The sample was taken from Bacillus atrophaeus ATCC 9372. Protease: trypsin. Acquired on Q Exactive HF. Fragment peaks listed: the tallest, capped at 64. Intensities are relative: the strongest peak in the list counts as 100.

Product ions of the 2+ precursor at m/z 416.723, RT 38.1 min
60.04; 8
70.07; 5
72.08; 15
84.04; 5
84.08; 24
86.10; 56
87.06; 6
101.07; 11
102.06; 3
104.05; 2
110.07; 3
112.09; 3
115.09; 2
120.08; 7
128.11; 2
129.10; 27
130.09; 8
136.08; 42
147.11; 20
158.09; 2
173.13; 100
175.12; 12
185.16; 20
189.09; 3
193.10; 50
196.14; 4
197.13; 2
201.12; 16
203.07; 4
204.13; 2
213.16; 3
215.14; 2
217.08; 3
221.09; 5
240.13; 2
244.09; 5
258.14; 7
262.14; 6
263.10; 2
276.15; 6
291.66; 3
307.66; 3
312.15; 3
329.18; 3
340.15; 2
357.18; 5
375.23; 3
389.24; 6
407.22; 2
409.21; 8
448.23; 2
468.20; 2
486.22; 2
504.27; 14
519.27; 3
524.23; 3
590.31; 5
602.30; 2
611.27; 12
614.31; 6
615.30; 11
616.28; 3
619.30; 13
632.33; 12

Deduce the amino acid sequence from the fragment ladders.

The neutral mass calculated from the precursor m/z 416.723 and charge 2+ is 831.431 Da.

Here is the y series, read from the C-terminus and starting from water plus a proton (19.018):
y1 147.11: +128.09 = K
y2 276.15: +129.04 = E
y3 389.24: +113.09 = L/I
y4 504.27: +115.03 = D
y5 632.33: +128.06 = Q
Remainder from the last y ion to MH+: 200.11 = a gap that fits L/I + S, or T + V (order open)

The b-ion series, read from the N-terminus, with a start of 1.007 (one proton):
b2 201.12: +200.11 = a gap that fits L/I + S, or T + V (order open)
b3 329.18: +128.06 = Q

Putting the steps together: [200.11 Da]QDLEK. This is not a full sequence. I and L are not distinguished.

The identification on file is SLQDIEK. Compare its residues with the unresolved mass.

Gap 200.11 -> SL (200.116)
Peptide mass: 831.434 Da (calculated).

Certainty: 0.98
Marked peaks: a1 = 60.04, immonium E-18 = 84.04, immonium K-17 = 84.08, immonium L/I = 86.10, immonium Q = 101.07, immonium E = 102.06, y1-18 = 129.10, y1-17 = 130.09, y1 = 147.11, a2 = 173.13, b2 = 201.12, internal QD = 244.09, y2-18 = 258.14, y2 = 276.15, y5-18^2 = 307.66, b3-17 = 312.15, b3 = 329.18, internal LQD = 357.18, y3 = 389.24, internal QDIE = 486.22, y4 = 504.27, y5-18 = 614.31, y5-17 = 615.30, y5 = 632.33